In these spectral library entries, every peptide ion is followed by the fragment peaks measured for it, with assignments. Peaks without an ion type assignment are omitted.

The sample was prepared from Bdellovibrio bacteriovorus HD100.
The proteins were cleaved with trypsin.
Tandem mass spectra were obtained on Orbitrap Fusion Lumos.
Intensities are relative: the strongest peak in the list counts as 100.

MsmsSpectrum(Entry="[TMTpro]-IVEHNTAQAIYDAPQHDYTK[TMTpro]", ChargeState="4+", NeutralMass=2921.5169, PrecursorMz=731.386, mz_values=[110.071,279.096,305.214,372.187,392.237,418.298,449.257,451.319,484.260,490.778,499.781,517.365,599.331,632.333,634.847,646.410,715.429,821.426,821.926,827.926,830.458,967.514,1192.633,1197.646], intensity_values=[30,5,22,7,37,15,26,53,21,24,36,100,23,21,41,55,45,5,9,8,36,14,14,5], annotation=["H immonium","int(YD)","intact tag","int(TAQA)","b4^2+","b1","b5^2+","y1","y5^2+","b6-H2O^2+","b6^2+","b2","b8^2+","y8^2+","b9^2+","b3","y3","b12-H2O^2+","b12-NH3^2+","y11^2+","y4","y5","y7","b8"])
Probability correct: 99%

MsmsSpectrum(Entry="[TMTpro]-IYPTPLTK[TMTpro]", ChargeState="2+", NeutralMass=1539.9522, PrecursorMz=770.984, mz_values=[305.214,390.304,418.299,451.320,552.368,553.364,581.362,665.448,762.503,779.463,863.547,960.604,1123.669], intensity_values=[53,33,100,76,25,12,81,5,93,23,15,74,43], annotation=["intact tag","a1","b1","y1","y2","a2","b2","y3","y4","b4","y5","y6","y7"])
Probability correct: 99%

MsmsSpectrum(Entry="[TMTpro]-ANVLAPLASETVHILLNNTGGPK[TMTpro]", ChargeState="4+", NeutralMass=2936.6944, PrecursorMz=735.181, mz_values=[183.149,211.144,274.689,282.181,303.201,305.215,373.231,376.251,451.319,490.293,548.372,561.369,589.362,605.393,662.415,674.448,702.447,745.482,763.460,773.482,804.452,861.000,917.538,1031.096,1083.110,1083.619], intensity_values=[11,9,48,16,10,11,5,7,40,37,52,8,100,28,57,5,50,7,8,91,19,16,18,5,5,8], annotation=["int(PL-CO)","int(PL)","y2^2+","int(LAP)","y3^2+","intact tag","y5-H2O^2+","b1","y1","b2","y2","a3","b3","y3","y4","a4","b4","a5","y5","b5","b13^2+","b14^2+","b15^2+","b17^2+","y18^2+","y18^2+ isotope"])
Probability correct: 99%

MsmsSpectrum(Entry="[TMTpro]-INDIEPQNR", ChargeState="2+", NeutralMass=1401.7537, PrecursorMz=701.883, mz_values=[226.118,272.134,289.160,305.214,340.161,390.304,418.298,497.245,514.271,532.341,643.314,647.367,692.880,693.368,756.396,760.449,854.406,861.498,871.426,889.491,968.437,985.467,1114.603], intensity_values=[7,6,3,15,5,10,20,29,100,7,7,48,6,17,81,21,3,5,9,60,5,25,4], annotation=["int(PQ)","y2-NH3","y2","intact tag","int(PQN)","a1","b1","y4-NH3","y4","b2","y5","b3","precursor-H2O^2+","precursor-NH3^2+","y6","b4","y7-NH3","a5","y7","b5","y8-NH3","y8","b7"])
Probability correct: 99%

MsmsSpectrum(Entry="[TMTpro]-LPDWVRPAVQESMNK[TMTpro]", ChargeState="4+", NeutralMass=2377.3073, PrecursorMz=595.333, mz_values=[305.214,390.305,418.298,451.320,536.320,548.333,565.362,620.362,630.377,669.896,733.924,766.404,798.446,832.957,841.961,915.529], intensity_values=[32,7,44,100,14,20,89,35,24,79,44,43,36,25,32,4], annotation=["intact tag","a1","b1","y1","b6^2+","y2-NH3","y2","b8^2+","b3","b9^2+","b10^2+","y4-NH3","b11^2+","b12-H2O^2+","b12^2+","b5"])
Probability correct: 99%

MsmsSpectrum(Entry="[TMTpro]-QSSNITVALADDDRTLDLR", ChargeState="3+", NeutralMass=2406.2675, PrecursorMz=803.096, mz_values=[270.192,271.176,288.202,305.214,386.201,387.234,405.278,433.273,444.747,486.265,502.260,516.313,520.303,579.339,607.336,617.361,721.379,756.434,773.465,797.092,797.423,834.462,888.484,895.959,917.500,935.513,944.491,985.506,986.490,988.005,1003.516,1016.569,1034.575,1052.027,1060.541,1218.691,1285.636,1289.744,1356.675,1373.702,1404.766,1519.789,1556.783,1634.814], intensity_values=[1,4,100,3,1,7,2,7,9,6,5,1,2,1,2,3,10,2,4,3,5,5,3,2,4,5,2,1,2,4,3,2,3,5,56,2,2,1,4,1,1,2,2,1], annotation=["y2-H2O","y2-NH3","y2","intact tag","y3-NH3","y6^2+","a1","b1","y7^2+","int(DRTL)","y8^2+","y4","b2","a3","b3","y5","b4","y6-NH3","y6","precursor-H2O^3+","precursor-NH3^3+","b5","y7","b14^2+","b6-H2O","b6","y17^2+","y8-H2O","y8-NH3","y18^2+","y8","b7-H2O","b7","b17-NH3^2+","b17^2+","b9","y11-NH3","b10","y12-NH3","y12","b11","b12","y14-NH3","b13"])
Probability correct: 99%